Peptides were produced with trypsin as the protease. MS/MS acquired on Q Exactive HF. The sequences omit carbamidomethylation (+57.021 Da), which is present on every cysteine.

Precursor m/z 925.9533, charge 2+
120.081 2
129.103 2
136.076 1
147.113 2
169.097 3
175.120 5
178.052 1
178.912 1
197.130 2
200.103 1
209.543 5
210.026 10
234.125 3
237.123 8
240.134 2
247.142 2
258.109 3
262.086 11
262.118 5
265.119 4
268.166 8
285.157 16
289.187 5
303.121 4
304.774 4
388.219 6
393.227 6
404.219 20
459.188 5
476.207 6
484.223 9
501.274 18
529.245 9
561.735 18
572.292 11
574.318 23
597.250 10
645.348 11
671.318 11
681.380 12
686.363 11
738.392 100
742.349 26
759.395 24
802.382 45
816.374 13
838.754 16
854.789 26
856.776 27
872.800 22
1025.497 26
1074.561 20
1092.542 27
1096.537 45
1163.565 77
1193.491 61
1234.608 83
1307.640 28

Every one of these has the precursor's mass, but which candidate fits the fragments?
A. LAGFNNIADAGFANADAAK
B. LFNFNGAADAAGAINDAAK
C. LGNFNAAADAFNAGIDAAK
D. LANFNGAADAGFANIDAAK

Chosen: C (LGNFNAAADAFNAGIDAAK). Match counts for b and y ions: 4 for A, 4 for B, 10 for C and 6 for D.

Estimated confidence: firm
Peaks accounted for:
- y13, 1234.61
- y12, 1163.57
- y11, 1092.54
- b8-NH3, 742.35
- y8, 759.40
- y6, 574.32
- y4, 404.22
- b3, 285.16
- y7, 645.35
- b7-NH3, 671.32
- b5-NH3, 529.25
- y3, 289.19
- int. AAD, 258.11
- immonium F, 120.08
- y1, 147.11
- y1-H2O, 129.10